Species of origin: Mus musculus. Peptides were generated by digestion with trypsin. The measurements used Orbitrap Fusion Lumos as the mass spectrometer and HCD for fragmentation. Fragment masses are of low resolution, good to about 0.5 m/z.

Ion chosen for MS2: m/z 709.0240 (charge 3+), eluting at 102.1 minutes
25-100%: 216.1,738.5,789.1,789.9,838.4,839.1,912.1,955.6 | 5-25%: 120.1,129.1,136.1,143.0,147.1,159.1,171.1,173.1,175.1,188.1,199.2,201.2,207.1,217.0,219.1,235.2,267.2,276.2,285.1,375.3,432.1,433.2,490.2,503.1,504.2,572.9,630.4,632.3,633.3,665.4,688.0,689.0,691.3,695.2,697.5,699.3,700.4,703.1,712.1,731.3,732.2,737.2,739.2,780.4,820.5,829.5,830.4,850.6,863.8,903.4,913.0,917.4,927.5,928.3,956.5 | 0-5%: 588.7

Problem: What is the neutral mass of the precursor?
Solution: In daltons, 2124.050, from (m/z − 1.00728) × 3.

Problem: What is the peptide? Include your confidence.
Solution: NTSFVTSEDLNWVKEVTR (confidence 99%)

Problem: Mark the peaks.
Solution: 789.1 y13++; 955.6 y16++; 738.5 y12++; 838.4 y14++; 912.1 y15++; 216.1 b2; 188.1 a2 or y3++; 632.3 y5; 120.1 Imm-F; 630.4 y10++; 695.2 y11++; 285.1 b3-H2O; 432.1 b4-H2O; 917.4 y7; 731.3 y6; 504.2 y4; 572.9 y9++; 737.2 b7; 375.3 y3; 159.1 Imm-W; 732.2 y6 iso1; 276.2 y2; 175.1 y1